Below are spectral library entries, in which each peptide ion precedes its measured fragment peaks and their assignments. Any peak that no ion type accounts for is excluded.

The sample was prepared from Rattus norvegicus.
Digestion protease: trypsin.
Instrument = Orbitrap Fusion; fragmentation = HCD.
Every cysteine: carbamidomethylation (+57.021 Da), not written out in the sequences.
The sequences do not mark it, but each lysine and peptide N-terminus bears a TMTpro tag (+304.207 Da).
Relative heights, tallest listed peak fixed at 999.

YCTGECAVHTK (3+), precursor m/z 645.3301
136.076,177 [Imm-Y]
187.071,125 [int GE]
239.114,152 [int HT]
305.215,458 [cleaved tag]
336.212,491 [y3-H2O++]
345.217,265 [y3++]
440.283,257 [a1+]
451.320,914 [y1+]
468.278,542 [b1+]
534.356,97 [y2-H2O+]
552.368,999 [y2+]
628.308,287 [b2+]
671.416,161 [y3-H2O+]
689.427,530 [y3+]
729.356,244 [b3+]
786.377,281 [b4+]
887.424,134 [a5+]
915.420,480 [b5+]
1075.450,205 [b6+]
1146.487,408 [b7+]
1245.556,229 [b8+]
Estimated confidence: very strong, 99%

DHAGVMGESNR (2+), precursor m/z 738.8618
158.092,28 [y1-NH3+]
175.119,175 [y1+]
209.103,37 [int HA]
272.135,48 [y2-NH3+]
289.162,37 [y2+]
305.214,66 [cleaved tag]
359.167,32 [y3-NH3+]
365.193,33 [int HAGV]
376.194,245 [y3+]
392.717,106 [b5++]
420.241,434 [b1+]
486.749,33 [b7++]
529.305,52 [a2+]
551.269,48 [b8++]
557.300,108 [b2+]
562.258,46 [y5+]
600.342,48 [a3+]
628.337,93 [b3+]
685.359,104 [b4+]
693.298,96 [y6+]
729.858,67 [parent-H2O++]
756.431,44 [a5+]
784.426,61 [b5+]
792.367,28 [y7+]
832.362,24 [y8-NH3+]
849.387,175 [y8+]
903.398,24 [y9-NH3+]
915.469,33 [b6+]
920.425,142 [y9+]
1039.474,42 [y10-H2O+]
1040.459,65 [y10-NH3+]
1057.484,999 [y10+]
1101.532,32 [b8+]
Estimated confidence: very strong, 99%

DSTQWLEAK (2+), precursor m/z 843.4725
159.091,139 [Imm-W]
305.214,591 [cleaved tag]
420.241,586 [b1+]
451.319,999 [y1+]
507.272,201 [b2+]
522.356,606 [y2+]
580.325,102 [a3+]
608.320,263 [b3+]
633.388,109 [y3-H2O+]
651.398,498 [y3+]
708.382,128 [a4+]
718.367,96 [b4-H2O+]
736.378,661 [b4+]
764.482,345 [y4+]
834.463,66 [parent-H2O++]
834.958,94 [parent-NH3++]
894.462,329 [a5+]
922.456,480 [b5+]
950.560,277 [y5+]
1007.545,83 [a6+]
1035.539,407 [b6+]
1078.621,57 [y6+]
1164.581,381 [b7+]
1235.618,212 [b8+]
1266.697,139 [y8+]
Estimated confidence: very strong, 99%

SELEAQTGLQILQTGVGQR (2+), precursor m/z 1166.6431
175.119,433 [y1+]
242.150,113 [int LQ]
305.214,452 [cleaved tag]
343.172,102 [y3-NH3+]
360.199,281 [y3+]
364.251,184 [a1+]
392.246,715 [b1+]
400.219,100 [int QTGL]
442.240,82 [y4-NH3+]
459.267,95 [y4+]
493.294,301 [a2+]
503.278,93 [b2-H2O+]
516.289,360 [y5+]
521.289,999 [b2+]
600.308,83 [y6-NH3+]
606.377,159 [a3+]
617.336,343 [y6+]
634.373,674 [b3+]
728.368,82 [y7-NH3+]
735.420,183 [a4+]
745.395,306 [y7+]
763.415,972 [b4+]
834.452,499 [b5+]
858.479,400 [y8+]
934.516,91 [a6+]
962.510,435 [b6+]
971.562,211 [y9+]
1063.557,152 [b7+]
1099.620,227 [y10+]
1100.624,256 [y10+ isotope]
1120.579,176 [b8+]
1158.139,364 [parent-NH3++]
1233.664,130 [b9+]
1234.667,137 [b9+ isotope]
1269.725,328 [y12+]
1361.725,84 [b10+]
1370.774,225 [y13+]
1371.777,375 [y13+ isotope]
1498.832,102 [y14+]
1569.868,168 [y15+]
1570.873,391 [b12-NH3+]
1698.915,84 [y16+]
Estimated confidence: very strong, 99%

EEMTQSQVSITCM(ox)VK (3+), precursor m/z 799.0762
173.128,61 [int SI-CO]
198.087,83 [int QS-H2O]
201.123,48 [int SI]
212.103,78 [int TQ-H2O]
216.098,164 [int QS]
230.113,83 [int TQ]
262.085,102 [int TC]
305.214,200 [cleaved tag]
434.257,154 [b1+]
451.320,999 [y1+]
550.388,455 [y2+]
563.299,276 [b2+]
633.426,107 [y3-CH4SO+]
694.340,366 [b3+]
697.424,71 [y3+]
777.377,59 [b4-H2O+]
793.456,75 [y4-CH4SO+]
795.387,193 [b4+]
894.503,114 [y5-CH4SO+]
905.435,50 [b5-H2O+]
923.445,207 [b5+]
992.468,46 [b6-H2O+]
1010.478,96 [b6+]
1094.617,48 [y7-CH4SO+]
1138.536,89 [b7+]
1237.607,48 [b8+]
1306.628,46 [b9-H2O+]
Estimated confidence: very strong, 99%